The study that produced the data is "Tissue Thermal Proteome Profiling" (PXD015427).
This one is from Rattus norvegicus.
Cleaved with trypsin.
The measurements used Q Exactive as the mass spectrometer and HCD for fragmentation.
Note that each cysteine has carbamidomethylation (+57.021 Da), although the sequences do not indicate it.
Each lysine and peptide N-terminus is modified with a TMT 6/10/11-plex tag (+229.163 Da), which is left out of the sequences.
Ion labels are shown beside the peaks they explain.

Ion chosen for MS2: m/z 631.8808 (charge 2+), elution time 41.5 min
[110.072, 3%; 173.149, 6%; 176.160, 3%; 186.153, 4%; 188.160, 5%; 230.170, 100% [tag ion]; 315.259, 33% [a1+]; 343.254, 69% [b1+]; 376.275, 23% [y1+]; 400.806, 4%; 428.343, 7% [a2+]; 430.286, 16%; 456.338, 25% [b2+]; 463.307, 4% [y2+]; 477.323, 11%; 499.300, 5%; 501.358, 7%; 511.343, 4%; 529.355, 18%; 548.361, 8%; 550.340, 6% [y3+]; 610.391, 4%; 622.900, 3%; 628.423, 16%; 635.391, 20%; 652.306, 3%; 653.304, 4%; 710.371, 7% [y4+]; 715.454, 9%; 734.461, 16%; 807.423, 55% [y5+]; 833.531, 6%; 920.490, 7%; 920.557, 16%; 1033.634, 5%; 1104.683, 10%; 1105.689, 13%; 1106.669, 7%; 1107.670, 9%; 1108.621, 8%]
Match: LLPCSSK (99%)
Elemental formula: C50[13C]8H101N11[15N]2O15S
Matched intensity: 56%
Bonds covered: 6 of 6
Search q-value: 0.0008
Source protein: Phosphatidylinositol glycan anchor biosynthesis, class T (Pigt, A0A8I6GIH3)
Residues: 194-200
Order not shown by the fragments: none